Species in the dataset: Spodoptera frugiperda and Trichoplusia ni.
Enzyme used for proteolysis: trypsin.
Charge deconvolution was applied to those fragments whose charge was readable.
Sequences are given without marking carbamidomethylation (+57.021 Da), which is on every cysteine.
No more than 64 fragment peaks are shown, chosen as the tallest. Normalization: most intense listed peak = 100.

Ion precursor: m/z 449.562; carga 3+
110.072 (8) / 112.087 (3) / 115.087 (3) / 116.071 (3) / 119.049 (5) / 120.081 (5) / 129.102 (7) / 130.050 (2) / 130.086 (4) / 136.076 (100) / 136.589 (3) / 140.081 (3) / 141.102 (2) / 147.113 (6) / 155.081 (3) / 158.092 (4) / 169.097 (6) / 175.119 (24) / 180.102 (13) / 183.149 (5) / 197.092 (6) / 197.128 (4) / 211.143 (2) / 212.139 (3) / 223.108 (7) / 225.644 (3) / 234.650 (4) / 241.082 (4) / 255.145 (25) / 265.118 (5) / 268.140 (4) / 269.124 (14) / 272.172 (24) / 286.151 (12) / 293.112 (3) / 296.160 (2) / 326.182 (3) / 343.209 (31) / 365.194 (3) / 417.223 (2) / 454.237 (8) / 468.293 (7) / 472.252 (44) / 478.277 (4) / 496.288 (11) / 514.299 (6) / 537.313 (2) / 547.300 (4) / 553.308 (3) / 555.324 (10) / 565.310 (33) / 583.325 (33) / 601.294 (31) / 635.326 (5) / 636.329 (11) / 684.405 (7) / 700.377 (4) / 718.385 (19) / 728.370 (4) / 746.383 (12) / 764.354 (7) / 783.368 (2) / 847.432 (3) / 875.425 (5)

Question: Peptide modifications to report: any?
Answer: No.

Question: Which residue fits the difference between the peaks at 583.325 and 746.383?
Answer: The spacing of 163.058 matches tyrosine (Y), whose residue mass is 163.063.

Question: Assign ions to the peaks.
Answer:
- R-17 immonium, 112.087
- Y immonium, 136.076
- y2^2, 136.589
- internal AP-28, 141.102
- y1-17, 158.092
- internal AP, 169.097
- y1, 175.119
- internal PL-28, 183.149
- internal PL, 211.143
- y2-17, 255.145
- internal YE-28, 265.118
- b2-18, 268.140
- b2-17, 269.124
- y2, 272.172
- b2, 286.151
- internal YE, 293.112
- y3-17, 326.182
- y3, 343.209
- b3-18, 365.194
- y4-18, 454.237
- a4, 468.293
- y4, 472.252
- b4-18, 478.277
- b4, 496.288
- a5, 555.324
- b5-18, 565.310
- b5, 583.325
- y5, 601.294
- a6, 718.385
- b6-18, 728.370
- b6, 746.383
- y6, 764.354
- a7, 847.432
- b7, 875.425

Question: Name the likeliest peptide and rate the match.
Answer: ERPLSYEEAPR
P(correct): 99%

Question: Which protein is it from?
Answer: Muscle-specific protein 300 kDa isoform X1 (LOC118265080, A0A9R0F4L3, Spodoptera frugiperda), residues 9772 to 9782 (not unique: other genes encoding it, 1).